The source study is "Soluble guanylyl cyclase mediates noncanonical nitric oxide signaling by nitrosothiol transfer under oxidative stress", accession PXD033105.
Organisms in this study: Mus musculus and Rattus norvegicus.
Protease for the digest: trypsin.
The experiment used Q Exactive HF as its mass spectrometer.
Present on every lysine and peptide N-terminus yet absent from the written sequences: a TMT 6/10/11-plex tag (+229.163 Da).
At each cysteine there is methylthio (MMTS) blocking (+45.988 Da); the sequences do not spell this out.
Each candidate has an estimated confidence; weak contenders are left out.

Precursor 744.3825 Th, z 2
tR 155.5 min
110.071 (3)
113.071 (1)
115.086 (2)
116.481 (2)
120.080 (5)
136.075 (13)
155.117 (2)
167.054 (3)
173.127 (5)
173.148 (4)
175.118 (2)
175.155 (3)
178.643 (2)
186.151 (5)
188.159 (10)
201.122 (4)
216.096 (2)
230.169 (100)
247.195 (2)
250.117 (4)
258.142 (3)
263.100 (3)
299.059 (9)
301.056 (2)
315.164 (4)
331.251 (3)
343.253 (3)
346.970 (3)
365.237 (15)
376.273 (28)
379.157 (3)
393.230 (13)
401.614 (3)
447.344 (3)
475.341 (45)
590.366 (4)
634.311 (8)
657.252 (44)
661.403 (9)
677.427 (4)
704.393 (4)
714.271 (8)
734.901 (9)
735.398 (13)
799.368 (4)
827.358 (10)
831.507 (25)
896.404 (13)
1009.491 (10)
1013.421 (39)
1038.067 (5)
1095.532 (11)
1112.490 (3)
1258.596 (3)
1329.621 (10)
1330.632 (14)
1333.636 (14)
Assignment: YCDGIADVK (confidence 99%)
Modified residues: only the fixed ones | Elemental formula: C59[13C]8H108N12[15N]2O19S2 | Monoisotopic mass: 1486.7566 Da | Error: -4.1 ppm | Cleavages seen: 7 of 8 | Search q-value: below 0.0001 | Observed mass: 1486.750 Da
Explained peaks:
- 376.27: y1
- 475.34: y2
- 590.37: y3
- 661.40: y4
- 831.51: y6
- 1095.53: y8
- 393.23: b1
- 657.25: b3
- 714.27: b4
- 827.36: b5
- 1013.42: b7
- 1112.49: b8
- 365.24: a1
- 136.08: imm. Y
- 230.17: whole tag